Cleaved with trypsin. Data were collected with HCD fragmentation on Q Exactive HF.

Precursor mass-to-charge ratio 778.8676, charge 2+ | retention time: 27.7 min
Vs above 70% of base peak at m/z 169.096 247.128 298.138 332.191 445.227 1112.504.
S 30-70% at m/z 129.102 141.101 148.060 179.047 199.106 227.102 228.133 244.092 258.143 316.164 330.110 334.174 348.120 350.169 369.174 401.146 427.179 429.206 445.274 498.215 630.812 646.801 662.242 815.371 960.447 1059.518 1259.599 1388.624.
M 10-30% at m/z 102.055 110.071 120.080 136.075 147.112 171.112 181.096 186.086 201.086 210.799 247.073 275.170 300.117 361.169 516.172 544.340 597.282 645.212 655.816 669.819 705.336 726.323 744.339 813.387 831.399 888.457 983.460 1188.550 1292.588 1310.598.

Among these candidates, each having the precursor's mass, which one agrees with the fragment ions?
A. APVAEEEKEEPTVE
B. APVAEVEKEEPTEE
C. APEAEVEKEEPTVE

The answer is C, APEAEVEKEEPTVE. Series b and y, matched ions: 14 for A, 4 for B and 20 for C.

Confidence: secure
Fragment assignments: 102.055 -> imm E | 141.101 -> a2 | 148.060 -> y1 | 169.096 -> b2 | 171.112 -> int. PT-CO | 181.096 -> int. PT-H2O | 199.106 -> int. PT | 201.086 -> int. EA | 227.102 -> int. PE | 247.128 -> y2 | 258.143 -> int. EK | 298.138 -> b3 | 369.174 -> b4 | 427.179 -> int. PEAE | 445.227 -> y4 | 498.215 -> b5 | 597.282 -> b6 | 646.801 -> b12-H2O++ | 655.816 -> b12++ | 705.336 -> b13++ | 726.323 -> b7 | 813.387 -> y7-H2O | 831.399 -> y7 | 960.447 -> y8 | 983.460 -> b9 | 1059.518 -> y9 | 1112.504 -> b10 | 1188.550 -> y10 | 1259.599 -> y11 | 1292.588 -> b12-H2O | 1310.598 -> b12 | 1388.624 -> y12